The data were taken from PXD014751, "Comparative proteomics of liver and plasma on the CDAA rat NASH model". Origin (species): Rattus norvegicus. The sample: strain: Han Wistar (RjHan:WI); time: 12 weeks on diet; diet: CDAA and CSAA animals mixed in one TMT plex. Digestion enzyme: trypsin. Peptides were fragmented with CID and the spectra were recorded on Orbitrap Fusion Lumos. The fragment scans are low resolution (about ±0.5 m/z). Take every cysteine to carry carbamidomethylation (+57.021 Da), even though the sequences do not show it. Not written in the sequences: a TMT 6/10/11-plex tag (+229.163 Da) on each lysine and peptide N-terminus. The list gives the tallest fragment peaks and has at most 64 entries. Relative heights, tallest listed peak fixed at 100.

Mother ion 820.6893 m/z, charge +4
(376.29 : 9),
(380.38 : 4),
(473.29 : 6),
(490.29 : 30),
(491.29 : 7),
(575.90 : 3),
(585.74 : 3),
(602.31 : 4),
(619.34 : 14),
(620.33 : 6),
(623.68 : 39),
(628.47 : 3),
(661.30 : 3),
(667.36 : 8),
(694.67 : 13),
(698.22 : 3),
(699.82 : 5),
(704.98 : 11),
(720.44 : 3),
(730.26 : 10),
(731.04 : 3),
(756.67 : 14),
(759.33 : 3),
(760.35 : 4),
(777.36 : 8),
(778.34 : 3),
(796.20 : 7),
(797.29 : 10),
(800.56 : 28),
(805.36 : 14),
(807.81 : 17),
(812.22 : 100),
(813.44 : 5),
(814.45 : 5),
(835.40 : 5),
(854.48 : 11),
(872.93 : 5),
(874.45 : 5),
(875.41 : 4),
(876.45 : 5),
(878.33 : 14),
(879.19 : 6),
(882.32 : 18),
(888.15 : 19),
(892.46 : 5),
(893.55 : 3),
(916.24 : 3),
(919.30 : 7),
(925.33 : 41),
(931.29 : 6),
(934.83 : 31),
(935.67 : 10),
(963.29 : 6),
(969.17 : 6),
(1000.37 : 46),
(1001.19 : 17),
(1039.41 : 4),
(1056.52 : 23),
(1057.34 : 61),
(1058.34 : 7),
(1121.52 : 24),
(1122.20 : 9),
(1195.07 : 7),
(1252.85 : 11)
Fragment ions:
mz,ion
376.29,y(1) +K
490.29,y(2) +N
619.34,y(3) +E
720.44,y(4) +T
777.36,y(5) +G
892.46,y(6) +D
1039.41,y(7) +M[Oxidation]
756.67,b(9)(2+)
878.33,b(11)(2+) +DQ
934.83,b(12)(2+) +L
1000.37,b(13)(2+) +M
1056.52,b(14)(2+) +I
1121.52,b(15)(2+) +E
473.29,y(2)-NH3
602.31,y(3)-NH3
759.33,y(5)-H2O
874.45,y(6)-H2O
491.29,y(2) isotope
620.33,y(3) isotope
778.34,y(5) isotope
893.55,y(6) isotope
Top hit: LNVVEQEKIDQLMIEM[Oxidation]DGTENK
Probability correct: 98%
PTMs: oxidation on M16; Chemical formula: C132[13C]12H242N31[15N]3O47S2; Calculated mass: 3278.7347 Da; Bond coverage: 12 of 21